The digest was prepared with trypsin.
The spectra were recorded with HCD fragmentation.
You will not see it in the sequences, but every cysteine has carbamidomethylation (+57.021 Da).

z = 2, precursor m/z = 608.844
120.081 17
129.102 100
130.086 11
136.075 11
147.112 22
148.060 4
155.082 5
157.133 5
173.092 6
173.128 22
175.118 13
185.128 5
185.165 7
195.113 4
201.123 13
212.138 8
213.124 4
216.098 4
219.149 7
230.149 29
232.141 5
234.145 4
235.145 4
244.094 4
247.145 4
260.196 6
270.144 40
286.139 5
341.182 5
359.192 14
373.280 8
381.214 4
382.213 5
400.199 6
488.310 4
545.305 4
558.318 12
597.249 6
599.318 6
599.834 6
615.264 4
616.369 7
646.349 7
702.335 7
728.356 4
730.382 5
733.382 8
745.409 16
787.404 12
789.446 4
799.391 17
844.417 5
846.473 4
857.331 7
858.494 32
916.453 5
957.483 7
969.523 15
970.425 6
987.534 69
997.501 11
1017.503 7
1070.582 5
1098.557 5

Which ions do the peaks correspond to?
y1-H2O (129.102); y1-NH3 (130.086); y1 (147.112); b2-H2O (212.138); b2-NH3 (213.124); b2 (230.149); y2 (260.196); b3-H2O (341.182); b3 (359.192); y3 (373.280); y4 (488.310); y9++ (558.318); precursor-H2O++ (599.834); y5 (616.369); y6 (745.409); y7 (858.494); b8 (957.483); y8-H2O (969.523); y8 (987.534); b9 (1070.582)

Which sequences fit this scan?
TKELEQDLLK
Conf.: near certain

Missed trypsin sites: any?
Missed after K2; count 1.